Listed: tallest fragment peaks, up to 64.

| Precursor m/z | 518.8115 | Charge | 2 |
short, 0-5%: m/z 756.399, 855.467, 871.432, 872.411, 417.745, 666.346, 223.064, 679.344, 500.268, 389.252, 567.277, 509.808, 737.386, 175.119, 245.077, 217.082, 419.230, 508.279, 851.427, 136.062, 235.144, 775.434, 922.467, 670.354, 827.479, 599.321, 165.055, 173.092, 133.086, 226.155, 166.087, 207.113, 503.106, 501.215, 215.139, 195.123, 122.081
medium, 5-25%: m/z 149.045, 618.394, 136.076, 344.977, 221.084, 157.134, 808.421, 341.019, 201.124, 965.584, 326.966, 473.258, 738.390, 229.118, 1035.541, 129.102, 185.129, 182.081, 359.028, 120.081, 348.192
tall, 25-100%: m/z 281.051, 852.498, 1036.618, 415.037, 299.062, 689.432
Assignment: ALYATKTLR
Confidence: 0.99
Modifications: none
Error: +0.7 ppm
Cleavages seen: 6 of 8
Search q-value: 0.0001
From protein: Serine/threonine-protein kinase LATS1 (LATS1, O95835)
Organism: Homo sapiens
Assigned peaks:
Y immonium: 136.076
a2: 157.134
y1: 175.119
b2: 185.129
b3: 348.192
y3: 389.252
y7-H2O^2: 417.745
b4: 419.230
p-H2O^2: 509.808
y5: 618.394
y6: 689.432
y7: 852.498
y8: 965.584
p: 1036.618

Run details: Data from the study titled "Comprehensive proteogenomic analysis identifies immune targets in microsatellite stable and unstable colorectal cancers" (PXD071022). Sample organism: Homo sapiens. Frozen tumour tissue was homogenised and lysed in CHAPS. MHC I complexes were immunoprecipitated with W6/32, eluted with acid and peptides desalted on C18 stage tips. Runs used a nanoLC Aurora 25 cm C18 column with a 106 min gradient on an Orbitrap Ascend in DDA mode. Conditions of this sample: material: primary tumor tissue (sigmoid colon); clinical group: colon adenocarcinoma; extract: HLA class I peptides (W6/32 immunoprecipitation). These peptides were analyzed without prior protease digestion. The measurements were made on Orbitrap Ascend.